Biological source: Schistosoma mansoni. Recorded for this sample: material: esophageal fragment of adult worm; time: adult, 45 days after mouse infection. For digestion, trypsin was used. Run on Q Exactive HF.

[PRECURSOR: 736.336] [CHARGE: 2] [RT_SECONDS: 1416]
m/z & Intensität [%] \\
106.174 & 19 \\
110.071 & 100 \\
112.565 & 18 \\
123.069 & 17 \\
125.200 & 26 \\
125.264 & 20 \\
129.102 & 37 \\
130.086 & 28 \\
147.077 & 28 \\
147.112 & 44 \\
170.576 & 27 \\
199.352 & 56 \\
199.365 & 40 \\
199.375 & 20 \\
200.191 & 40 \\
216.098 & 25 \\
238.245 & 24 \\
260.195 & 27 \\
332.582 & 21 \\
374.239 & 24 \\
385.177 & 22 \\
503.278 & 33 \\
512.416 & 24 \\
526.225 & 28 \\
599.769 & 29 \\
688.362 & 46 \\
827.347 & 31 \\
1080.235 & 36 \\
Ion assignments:
m/z 147.112: y1+
m/z 260.195: y2+
m/z 374.239: y3+
m/z 503.278: y4+
m/z 599.769: y10++
m/z 526.225: b5+
m/z 129.102: y1-H2O+
m/z 130.086: y1-NH3+
m/z 147.077: a2+
m/z 110.071: immonium H
Proposed sequence: SSVHDNVDDENLK
ID confidence: 0.99
Modified residues: none; Theoretical neutral mass: 1470.6587 Da; Share of listed intensity explained: 42%; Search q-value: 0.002; Protein: Ras-associating domain-containing protein (A0A3Q0KQU8); Residues: 428-440; Measured neutral mass: 1470.657 Da; Stretches of unproven order: S1-V3, H4-D5, N6-D9